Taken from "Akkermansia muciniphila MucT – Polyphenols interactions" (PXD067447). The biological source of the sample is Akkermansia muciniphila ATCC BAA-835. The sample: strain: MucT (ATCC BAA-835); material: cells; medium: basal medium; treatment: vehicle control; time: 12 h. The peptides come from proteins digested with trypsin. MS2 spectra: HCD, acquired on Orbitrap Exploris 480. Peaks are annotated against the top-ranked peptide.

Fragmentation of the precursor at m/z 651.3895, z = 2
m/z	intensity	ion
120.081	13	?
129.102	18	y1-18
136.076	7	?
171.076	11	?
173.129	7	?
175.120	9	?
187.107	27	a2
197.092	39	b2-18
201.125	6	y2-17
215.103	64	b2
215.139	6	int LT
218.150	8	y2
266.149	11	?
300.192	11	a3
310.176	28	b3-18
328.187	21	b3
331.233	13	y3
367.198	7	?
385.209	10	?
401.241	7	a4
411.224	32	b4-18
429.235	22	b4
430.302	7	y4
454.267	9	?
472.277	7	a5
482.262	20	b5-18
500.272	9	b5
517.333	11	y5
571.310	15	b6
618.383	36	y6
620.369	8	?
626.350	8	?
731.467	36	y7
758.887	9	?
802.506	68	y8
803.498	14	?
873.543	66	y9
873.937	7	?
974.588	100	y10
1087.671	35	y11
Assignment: (+26.02)-TSLTAAITSVLAK, 0.85
Modified residues: an acetaldehyde adduct on the N-terminus; Precursor mass error: +3.2 ppm; Share of listed intensity explained: 85%; Bonds covered: 10 of 12; Organism: Akkermansia muciniphila; Measured neutral mass: 1300.764 Da